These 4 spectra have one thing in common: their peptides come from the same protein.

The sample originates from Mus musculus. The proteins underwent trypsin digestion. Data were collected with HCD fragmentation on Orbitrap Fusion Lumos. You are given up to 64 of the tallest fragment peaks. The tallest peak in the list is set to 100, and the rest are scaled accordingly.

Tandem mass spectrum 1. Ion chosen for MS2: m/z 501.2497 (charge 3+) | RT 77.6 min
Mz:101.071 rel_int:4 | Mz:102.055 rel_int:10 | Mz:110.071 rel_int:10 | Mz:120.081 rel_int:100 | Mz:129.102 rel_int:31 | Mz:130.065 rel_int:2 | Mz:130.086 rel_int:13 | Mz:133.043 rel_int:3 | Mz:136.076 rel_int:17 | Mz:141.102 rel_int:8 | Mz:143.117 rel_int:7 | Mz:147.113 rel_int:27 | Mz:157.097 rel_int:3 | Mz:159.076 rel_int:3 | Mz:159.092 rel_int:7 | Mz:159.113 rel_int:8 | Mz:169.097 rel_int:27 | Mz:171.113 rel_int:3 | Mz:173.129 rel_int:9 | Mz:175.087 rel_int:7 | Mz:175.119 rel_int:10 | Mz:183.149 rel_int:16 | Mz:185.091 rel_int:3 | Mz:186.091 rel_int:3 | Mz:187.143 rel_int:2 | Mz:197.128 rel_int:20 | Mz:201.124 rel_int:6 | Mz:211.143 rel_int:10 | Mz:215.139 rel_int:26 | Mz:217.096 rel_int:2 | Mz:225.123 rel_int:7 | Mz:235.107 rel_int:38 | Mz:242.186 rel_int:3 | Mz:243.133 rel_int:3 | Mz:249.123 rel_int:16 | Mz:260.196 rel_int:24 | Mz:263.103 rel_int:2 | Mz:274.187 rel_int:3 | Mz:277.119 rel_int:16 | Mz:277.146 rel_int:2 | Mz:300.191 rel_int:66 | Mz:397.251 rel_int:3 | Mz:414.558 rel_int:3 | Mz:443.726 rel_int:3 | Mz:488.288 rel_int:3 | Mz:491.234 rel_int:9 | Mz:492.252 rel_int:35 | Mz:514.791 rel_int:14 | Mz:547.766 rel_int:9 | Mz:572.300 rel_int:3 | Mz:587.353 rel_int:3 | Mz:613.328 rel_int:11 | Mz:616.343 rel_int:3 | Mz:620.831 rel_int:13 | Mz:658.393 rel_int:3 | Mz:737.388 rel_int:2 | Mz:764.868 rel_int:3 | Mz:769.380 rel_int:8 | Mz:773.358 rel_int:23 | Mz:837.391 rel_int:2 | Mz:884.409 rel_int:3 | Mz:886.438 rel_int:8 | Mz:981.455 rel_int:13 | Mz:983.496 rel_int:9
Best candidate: ELFEPLC[Carbamidomethyl]SEHLK
Posterior probability: 99%
Fragment annotation: 147.11 y1 | 260.20 y2 | 397.25 y3 | 613.33 y5 | 773.36 y6 | 886.44 y7 | 443.73 y7²⁺ | 983.50 y8 | 492.25 y8²⁺ | 243.13 b2 | 129.10 y1-H2O | 130.09 y1-NH3 | 242.19 y2-H2O | 547.77 y9-H2O²⁺ | 225.12 b2-H2O | 102.06 a1 | 215.14 a2 | 183.15 int. PL-CO | 211.14 int. PL | 249.12 int. FE-CO | 277.12 int. FE | 110.07 imm H | 120.08 imm F | 133.04 imm C(cam)

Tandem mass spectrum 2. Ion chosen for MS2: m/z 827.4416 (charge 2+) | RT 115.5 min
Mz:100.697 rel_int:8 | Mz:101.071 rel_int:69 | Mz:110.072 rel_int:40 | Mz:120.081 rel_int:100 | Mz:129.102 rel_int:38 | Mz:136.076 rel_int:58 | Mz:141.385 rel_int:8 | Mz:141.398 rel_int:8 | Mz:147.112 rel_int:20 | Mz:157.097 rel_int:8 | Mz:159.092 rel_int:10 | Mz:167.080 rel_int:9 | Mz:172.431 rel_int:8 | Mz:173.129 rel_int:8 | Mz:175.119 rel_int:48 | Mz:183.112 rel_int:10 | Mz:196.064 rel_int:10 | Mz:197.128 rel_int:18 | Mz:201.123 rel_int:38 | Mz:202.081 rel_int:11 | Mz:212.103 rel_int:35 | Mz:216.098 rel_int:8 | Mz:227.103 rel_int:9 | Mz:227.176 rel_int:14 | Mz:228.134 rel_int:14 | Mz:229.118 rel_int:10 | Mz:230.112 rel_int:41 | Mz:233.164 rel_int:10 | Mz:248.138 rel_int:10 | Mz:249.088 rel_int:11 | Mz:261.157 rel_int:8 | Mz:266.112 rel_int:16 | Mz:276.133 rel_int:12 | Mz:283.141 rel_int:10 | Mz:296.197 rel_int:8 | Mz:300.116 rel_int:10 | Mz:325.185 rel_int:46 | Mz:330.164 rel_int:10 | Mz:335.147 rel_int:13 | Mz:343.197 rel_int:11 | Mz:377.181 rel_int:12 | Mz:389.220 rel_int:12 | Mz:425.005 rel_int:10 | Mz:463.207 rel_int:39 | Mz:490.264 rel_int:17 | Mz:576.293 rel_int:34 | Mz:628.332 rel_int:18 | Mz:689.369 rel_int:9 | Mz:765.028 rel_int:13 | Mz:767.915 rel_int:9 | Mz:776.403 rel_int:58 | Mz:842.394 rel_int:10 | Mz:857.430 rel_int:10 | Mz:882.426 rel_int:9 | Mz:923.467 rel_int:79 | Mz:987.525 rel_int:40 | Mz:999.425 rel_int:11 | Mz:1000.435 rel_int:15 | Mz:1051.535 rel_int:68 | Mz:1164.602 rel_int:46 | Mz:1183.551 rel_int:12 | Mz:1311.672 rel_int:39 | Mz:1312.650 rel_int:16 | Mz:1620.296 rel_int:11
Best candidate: ITQFLQFSLIQC[Carbamidomethyl]R
Posterior probability: 99%
Fragment annotation: 175.12 y1 | 335.15 y2 | 463.21 y3 | 576.29 y4 | 689.37 y5 | 776.40 y6 | 923.47 y7 | 1051.54 y8 | 1164.60 y9 | 1311.67 y10 | 343.20 b3 | 490.26 b4 | 197.13 b2-H2O | 325.19 b3-H2O | 173.13 int. SL-CO | 183.11 int. SL-H2O | 201.12 int. SL | 212.10 int. TQ-H2O | 227.18 int. LI | 230.11 int. TQ | 233.16 int. FL-CO | 248.14 int. QF-CO | 261.16 int. FL | 276.13 int. QF | 377.18 int. TQF | 101.07 imm Q | 120.08 imm F

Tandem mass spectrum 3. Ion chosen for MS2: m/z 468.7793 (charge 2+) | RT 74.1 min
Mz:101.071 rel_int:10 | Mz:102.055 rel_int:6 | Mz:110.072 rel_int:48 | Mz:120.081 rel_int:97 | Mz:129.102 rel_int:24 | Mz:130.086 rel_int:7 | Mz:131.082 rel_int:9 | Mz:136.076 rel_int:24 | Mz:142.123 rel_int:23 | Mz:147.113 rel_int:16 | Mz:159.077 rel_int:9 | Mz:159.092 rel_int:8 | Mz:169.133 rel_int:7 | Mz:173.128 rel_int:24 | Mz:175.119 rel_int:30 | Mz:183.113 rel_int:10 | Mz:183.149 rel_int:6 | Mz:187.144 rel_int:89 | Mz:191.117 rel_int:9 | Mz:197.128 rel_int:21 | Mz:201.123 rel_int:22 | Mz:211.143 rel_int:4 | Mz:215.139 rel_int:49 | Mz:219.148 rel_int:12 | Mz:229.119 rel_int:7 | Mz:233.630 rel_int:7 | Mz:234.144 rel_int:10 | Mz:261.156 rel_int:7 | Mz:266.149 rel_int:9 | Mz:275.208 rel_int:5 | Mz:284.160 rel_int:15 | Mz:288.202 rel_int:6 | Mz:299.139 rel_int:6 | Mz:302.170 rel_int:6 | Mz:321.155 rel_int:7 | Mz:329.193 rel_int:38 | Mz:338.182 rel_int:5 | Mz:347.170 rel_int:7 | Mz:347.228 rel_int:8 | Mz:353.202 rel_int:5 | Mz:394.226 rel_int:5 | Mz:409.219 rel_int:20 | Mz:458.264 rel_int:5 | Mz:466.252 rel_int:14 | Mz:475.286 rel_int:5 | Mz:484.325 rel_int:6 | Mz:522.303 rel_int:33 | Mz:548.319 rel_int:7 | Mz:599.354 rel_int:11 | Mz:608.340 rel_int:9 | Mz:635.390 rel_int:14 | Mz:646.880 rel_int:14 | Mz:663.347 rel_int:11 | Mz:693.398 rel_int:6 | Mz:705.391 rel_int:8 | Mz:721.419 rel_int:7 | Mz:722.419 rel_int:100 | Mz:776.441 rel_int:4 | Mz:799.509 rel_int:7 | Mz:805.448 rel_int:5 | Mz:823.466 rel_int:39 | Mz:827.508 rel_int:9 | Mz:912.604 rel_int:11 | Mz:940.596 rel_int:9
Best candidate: ITSLLAYR
Posterior probability: 99%
Fragment annotation: 175.12 y1 | 338.18 y2 | 409.22 y3 | 522.30 y4 | 635.39 y5 | 722.42 y6 | 823.47 y7 | 215.14 b2 | 302.17 b3 | 321.16 y2-NH3 | 705.39 y6-NH3 | 353.20 y6-NH3²⁺ | 197.13 b2-H2O | 284.16 b3-H2O | 187.14 a2 | 173.13 int. SL-CO | 183.11 int. SL-H2O | 201.12 int. SL | 136.08 imm Y

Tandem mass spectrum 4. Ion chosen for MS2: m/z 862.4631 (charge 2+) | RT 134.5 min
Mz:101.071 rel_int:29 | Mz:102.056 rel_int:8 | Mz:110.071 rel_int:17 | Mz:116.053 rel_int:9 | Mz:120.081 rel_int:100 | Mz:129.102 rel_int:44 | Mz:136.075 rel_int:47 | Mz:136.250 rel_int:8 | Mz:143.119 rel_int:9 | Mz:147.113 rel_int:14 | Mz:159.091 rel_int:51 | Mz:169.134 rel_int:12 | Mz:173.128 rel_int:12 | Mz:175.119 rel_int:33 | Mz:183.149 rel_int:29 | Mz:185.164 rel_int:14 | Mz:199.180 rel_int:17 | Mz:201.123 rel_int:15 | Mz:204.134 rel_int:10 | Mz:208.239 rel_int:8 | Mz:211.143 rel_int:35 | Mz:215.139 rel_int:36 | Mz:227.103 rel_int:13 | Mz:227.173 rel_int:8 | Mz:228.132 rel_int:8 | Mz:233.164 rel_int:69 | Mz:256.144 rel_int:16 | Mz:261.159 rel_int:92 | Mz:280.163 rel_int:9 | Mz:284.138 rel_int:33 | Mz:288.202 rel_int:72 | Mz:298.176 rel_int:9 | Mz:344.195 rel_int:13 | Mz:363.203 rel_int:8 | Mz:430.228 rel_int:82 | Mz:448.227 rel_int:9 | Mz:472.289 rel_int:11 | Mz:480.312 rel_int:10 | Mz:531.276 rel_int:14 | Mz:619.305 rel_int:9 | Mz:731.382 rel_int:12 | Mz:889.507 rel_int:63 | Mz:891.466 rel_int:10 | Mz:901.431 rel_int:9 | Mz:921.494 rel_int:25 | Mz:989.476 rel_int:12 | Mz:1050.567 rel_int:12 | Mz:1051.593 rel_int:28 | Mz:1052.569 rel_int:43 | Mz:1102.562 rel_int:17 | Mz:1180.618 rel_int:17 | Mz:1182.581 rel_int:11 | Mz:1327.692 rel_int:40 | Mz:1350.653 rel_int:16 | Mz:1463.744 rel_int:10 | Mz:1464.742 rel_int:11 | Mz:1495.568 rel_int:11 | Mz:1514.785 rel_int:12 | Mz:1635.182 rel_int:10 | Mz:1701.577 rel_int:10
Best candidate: IFLTFLEELSTPEGK
Posterior probability: 95%
Fragment annotation: 147.11 y1 | 204.13 y2 | 430.23 y4 | 531.28 y5 | 989.48 y9 | 1102.56 y10 | 1463.74 y13 | 261.16 b2 | 129.10 y1-H2O | 233.16 a2 | 102.06 imm E | 120.08 imm F | 1464.74 y13 isotope

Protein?
Protein TASOR (Tasor, Q69ZR9).